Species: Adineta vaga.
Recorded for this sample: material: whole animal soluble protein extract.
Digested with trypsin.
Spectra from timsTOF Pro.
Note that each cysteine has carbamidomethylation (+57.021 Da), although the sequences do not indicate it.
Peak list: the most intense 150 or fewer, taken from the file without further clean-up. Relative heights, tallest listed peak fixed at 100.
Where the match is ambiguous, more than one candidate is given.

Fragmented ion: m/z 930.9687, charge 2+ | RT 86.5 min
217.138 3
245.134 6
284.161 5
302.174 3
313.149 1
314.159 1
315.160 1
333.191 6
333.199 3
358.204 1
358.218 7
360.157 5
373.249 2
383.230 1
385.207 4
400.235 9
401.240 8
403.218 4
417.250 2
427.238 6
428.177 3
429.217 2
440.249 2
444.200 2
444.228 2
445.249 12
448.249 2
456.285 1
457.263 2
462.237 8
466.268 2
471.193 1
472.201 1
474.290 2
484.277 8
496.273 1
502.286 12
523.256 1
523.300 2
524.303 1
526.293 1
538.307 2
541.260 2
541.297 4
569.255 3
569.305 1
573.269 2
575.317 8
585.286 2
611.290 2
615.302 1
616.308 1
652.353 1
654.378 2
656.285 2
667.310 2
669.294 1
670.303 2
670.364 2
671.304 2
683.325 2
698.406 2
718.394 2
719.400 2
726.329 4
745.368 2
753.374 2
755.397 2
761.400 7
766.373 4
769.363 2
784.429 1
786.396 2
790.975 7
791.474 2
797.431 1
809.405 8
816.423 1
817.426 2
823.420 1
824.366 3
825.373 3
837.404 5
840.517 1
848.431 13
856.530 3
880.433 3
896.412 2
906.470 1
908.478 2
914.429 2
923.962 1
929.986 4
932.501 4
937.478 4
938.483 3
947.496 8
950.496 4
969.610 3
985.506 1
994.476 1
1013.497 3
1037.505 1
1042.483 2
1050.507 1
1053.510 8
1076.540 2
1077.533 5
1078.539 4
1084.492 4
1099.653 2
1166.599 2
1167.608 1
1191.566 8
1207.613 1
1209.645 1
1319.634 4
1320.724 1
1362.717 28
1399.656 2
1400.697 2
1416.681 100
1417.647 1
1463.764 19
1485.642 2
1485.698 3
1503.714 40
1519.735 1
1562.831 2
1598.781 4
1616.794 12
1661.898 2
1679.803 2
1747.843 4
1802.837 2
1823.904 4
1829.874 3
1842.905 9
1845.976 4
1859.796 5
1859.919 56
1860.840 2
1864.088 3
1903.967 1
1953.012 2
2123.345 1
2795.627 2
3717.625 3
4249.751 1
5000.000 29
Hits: {"LMLSPQDEVSWIEWK": 0.99}
Modifications: none
Theoretical neutral mass: 1859.9128 Da
Mass error: +5.4 ppm
Share of listed intensity explained: 40%
Order taken from the database: W14-K15
Assigned peaks: 1416.681 is y11, 1503.714 is y12, 848.431 is y6, 445.249 is b4, 1616.794 is y13, 1191.566 is y9, 575.317 is y4, 462.237 is y3, 947.496 is y7, 358.218 is b3, 761.400 is y5, 245.134 is b2, 427.238 is b4-18, 333.191 is y2, 1598.781 is y13-18, 1319.634 is y10, 1747.843 is y14, 217.138 is a2, 569.255 is int PQDEV, 1485.698 is y12-18, 1013.497 is b9, 428.177 is int SPQD, 1399.656 is y11-17, 1076.540 is y8, 656.285 is int PQDEVS, 429.217 is int MLSP, 670.364 is b6, 914.429 is b8, 417.250 is a4, 444.228 is y3-18, 896.412 is b8-18, 652.353 is b6-18, 472.201 is int QDEV, 985.506 is a9, 313.149 is int SPQ